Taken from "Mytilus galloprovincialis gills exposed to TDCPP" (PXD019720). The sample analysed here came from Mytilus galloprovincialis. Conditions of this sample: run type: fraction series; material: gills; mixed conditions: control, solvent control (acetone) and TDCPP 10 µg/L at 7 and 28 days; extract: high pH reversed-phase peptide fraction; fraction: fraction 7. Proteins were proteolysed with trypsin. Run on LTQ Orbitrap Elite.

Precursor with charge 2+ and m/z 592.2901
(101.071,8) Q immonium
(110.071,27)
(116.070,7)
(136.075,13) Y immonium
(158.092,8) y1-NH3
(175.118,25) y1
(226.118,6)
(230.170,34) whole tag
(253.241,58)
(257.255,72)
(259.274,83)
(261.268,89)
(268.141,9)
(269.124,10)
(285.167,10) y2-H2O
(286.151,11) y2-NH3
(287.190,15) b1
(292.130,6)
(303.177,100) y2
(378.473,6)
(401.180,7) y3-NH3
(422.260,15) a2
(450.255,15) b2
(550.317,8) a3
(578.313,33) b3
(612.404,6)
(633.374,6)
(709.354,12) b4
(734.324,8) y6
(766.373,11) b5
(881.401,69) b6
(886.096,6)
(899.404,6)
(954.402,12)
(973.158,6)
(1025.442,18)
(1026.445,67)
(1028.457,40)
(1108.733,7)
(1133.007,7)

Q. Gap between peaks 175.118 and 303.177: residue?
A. The gap is 128.059, which matches glutamine (Q), residue mass 128.059.

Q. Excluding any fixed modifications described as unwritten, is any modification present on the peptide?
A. Yes, it has a TMT 6/10/11-plex tag on the N-terminus.

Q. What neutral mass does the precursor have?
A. 1182.566 Da, which is the difference m/z − 1.00728 multiplied by 2.

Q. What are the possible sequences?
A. (tmt)-GYQMGDQR, 99%

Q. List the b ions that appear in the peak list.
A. b1, b2, b3, b4, b5 and b6.

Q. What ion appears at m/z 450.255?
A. m/z 450.255 is assigned as b2, that is, the first 2 residues (GY), charge 1+.

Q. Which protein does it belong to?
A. Band 7 domain-containing protein (MGAL_10B022044, A0A8B6CWV3), residues 9 to 16.